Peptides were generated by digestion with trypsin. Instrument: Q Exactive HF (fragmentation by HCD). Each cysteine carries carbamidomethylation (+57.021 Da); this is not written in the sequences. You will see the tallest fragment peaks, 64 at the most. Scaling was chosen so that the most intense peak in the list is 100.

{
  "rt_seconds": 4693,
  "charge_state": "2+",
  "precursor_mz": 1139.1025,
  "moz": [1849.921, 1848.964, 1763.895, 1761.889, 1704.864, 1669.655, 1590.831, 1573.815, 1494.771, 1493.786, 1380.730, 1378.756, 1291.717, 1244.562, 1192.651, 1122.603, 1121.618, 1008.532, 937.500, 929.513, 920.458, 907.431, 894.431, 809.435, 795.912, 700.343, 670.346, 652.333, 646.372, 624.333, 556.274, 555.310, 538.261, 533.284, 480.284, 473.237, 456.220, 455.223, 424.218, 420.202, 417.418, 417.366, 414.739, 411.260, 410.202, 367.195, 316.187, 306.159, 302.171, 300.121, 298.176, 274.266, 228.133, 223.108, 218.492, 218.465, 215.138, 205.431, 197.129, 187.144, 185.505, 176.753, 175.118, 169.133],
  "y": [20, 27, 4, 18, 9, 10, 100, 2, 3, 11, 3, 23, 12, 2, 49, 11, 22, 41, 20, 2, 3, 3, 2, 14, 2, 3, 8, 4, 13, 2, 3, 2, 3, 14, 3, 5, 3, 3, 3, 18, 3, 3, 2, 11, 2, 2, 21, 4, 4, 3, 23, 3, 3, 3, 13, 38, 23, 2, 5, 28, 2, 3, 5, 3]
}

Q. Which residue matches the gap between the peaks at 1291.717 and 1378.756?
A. For a gap of 87.039, the match is serine (S), with residue mass 87.032.

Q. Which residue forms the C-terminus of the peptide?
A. Arginine, R.

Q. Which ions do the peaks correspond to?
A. 1590.831 is y14+; 1192.651 is y10+; 1008.532 is y8+; 187.144 is a2+; 1848.964 is y17+; 298.176 is b3-H2O+; 1378.756 is y12+; 215.138 is b2+; 1121.618 is y9+; 316.187 is b3+; 937.500 is y7+; 1761.889 is y16+; 420.202 is y3+; 809.435 is y6+; 533.284 is y4+; 646.372 is y5+; 1291.717 is y11+; 1493.786 is y13+; 411.260 is b4-H2O+; 1704.864 is y15+; 670.346 is b7-NH3+; 197.129 is b2-H2O+; 175.118 is y1+; 302.171 is int(TIS); 306.159 is y2+; 920.458 is y7-NH3+; 228.133 is int(IN); 300.121 is int(PDS); 555.310 is b6-H2O+; 1573.815 is y14-NH3+; 795.912 is y14++

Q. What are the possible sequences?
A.
- TITISGNPDSVALAQYLINMR | 99%

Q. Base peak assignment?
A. The annotation at m/z 1590.831 is y14+, which stands for the last 14 residues (PDSVALAQYLINMR), charge 1+.